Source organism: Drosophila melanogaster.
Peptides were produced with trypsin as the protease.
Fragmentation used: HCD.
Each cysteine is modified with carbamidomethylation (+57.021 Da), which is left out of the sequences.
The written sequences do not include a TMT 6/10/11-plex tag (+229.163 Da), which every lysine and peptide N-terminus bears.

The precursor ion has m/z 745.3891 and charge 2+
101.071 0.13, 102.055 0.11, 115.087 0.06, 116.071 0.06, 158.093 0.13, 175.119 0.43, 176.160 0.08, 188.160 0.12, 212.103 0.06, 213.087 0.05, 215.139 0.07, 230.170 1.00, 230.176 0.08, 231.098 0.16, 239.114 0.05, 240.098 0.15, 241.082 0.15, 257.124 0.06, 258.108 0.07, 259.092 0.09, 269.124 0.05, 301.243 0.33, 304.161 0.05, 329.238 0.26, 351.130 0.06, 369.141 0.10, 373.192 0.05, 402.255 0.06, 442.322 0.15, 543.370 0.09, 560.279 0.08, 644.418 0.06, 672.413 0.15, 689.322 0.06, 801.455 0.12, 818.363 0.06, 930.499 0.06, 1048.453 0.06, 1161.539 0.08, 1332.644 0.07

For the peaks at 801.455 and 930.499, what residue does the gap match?
Spacing 129.044 -> glutamate (E), residue mass 129.043.

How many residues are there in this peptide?
Number of residues: 10.

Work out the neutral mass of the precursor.
Computed: 1488.764 Da. Method: (m/z − 1.00728) × 2.

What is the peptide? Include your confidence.
VLTEEEQQER, probability 99%

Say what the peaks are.
230.170 is cleaved tag | 175.119 is y1 | 301.243 is a1 | 329.238 is b1 | 231.098 is TE internal | 240.098 is EQ-18 internal | 442.322 is b2 | 672.413 is b4 | 241.082 is EE-18 internal | 158.093 is y1-17 | 101.071 is imm Q | 801.455 is b5 | 102.055 is imm E | 259.092 is EE internal | 543.370 is b3 | 1161.539 is y9 | 560.279 is y4 | 258.108 is EQ internal | 215.139 is LT internal | 818.363 is y6 | 930.499 is b6 | 644.418 is a4 | 1048.453 is y8 | 257.124 is QQ internal | 689.322 is y5 | 304.161 is y2 | 213.087 is TE-18 internal